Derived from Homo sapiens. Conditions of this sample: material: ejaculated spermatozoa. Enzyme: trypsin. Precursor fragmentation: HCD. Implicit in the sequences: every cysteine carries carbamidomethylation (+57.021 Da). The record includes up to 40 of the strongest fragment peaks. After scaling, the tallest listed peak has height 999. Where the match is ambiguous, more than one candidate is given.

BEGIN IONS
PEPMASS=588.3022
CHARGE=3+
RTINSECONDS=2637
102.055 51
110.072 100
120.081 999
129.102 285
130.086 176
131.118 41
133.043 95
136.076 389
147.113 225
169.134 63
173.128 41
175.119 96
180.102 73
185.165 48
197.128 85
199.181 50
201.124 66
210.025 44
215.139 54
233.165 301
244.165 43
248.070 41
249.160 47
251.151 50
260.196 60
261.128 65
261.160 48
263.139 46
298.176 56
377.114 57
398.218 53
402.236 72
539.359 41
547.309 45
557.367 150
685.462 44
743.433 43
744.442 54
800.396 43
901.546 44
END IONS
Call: FLCSEM[Oxidation]FFKPSLIK
ID confidence: 0.90
Alternatives: none in contention
Modifications: oxidation on M6
Calculated mass: 1761.8834 Da
Error: +0.8 ppm
Share of listed intensity explained: 62%
Backbone bonds with an ion: 5 of 13
Source protein: Actin-like protein 7A (ACTL7A, Q9Y615)
Location: 316-329
Measured neutral mass: 1761.885 Da
Residues the ladder does not order: F1-L2, C3-F8, P10-L12
Peak assignments:
* 102.055 = imm(E)
* 120.081 = imm(F)
* 129.102 = y1-H2O
* 130.086 = y1-NH3
* 133.043 = imm(C(cam))
* 147.113 = y1
* 173.128 = internal SL-CO
* 201.124 = internal SL
* 233.165 = a2
* 248.070 = internal CS
* 260.196 = y2
* 261.160 = b2
* 298.176 = internal PSL
* 377.114 = internal CSE
* 539.359 = y5-H2O
* 557.367 = y5
* 685.462 = y6